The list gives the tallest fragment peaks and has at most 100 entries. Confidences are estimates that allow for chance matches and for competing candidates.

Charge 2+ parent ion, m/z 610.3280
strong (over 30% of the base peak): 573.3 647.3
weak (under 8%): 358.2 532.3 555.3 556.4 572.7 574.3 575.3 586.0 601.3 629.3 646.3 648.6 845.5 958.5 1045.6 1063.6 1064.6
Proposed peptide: (+229.16)-GASSDPTLSR
Estimated confidence: 0.99
Modifications: a TMT 6/10/11-plex tag on the N-terminus | Calculated monoisotopic mass: 1218.6407 Da | Precursor mass error: +0.6 ppm | Intensity explained: 91% | Bond coverage: 3 of 9 | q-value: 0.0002 | Measured neutral mass: 1218.641 Da
Assigned peaks: 647.3 (b5); 573.3 (y5); 574.3 (y5 isotope); 601.3 (precursor-H2O^2+); 555.3 (y5-H2O); 958.5 (b8); 629.3 (b5-H2O); 532.3 (b4)

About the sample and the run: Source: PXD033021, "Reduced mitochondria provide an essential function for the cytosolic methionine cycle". The sample was taken from Paratrimastix pyriformis. Conditions of this sample: material: cells; tmt channels: differential centrifugation subcellular fractions (LOPIT). Proteolytic enzyme: trypsin. Acquired on Orbitrap Fusion with CID. Fragment tolerance: 0.5 m/z.